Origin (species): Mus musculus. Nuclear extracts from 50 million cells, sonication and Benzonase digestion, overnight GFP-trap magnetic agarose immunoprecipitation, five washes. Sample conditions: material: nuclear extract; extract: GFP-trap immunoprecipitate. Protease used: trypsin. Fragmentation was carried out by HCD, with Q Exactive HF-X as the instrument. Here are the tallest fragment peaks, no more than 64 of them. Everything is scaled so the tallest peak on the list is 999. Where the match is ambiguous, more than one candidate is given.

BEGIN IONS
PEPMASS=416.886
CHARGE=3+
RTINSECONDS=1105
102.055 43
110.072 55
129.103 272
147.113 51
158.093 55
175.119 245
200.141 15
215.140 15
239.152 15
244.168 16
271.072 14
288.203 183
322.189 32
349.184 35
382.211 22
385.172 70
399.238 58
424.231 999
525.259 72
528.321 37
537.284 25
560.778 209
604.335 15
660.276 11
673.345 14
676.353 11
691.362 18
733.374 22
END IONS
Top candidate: KASDPGRFTNR (very high, 99%)
PTMs: none
Chemical formula: C52H85N19O17
Monoisotopic mass: 1247.6371 Da
Share of listed intensity explained: 66%
From protein: Protein regulator of cytokinesis 1 (Prc1, Q99K43)
Species: Mus musculus
Measured neutral mass: 1247.636 Da
Order not shown by the fragments: S3-D4, P5-R7, F8-N10
Fragment matches: 175.119 is y1; 537.284 is y4; 424.231 is y7^2+; 525.259 is y9^2+; 560.778 is y10^2+; 200.141 is b2; 158.093 is y1-NH3; 676.353 is y5-NH3; 733.374 is y6-NH3; 385.172 is b4-NH3; 673.345 is internal PGRFTN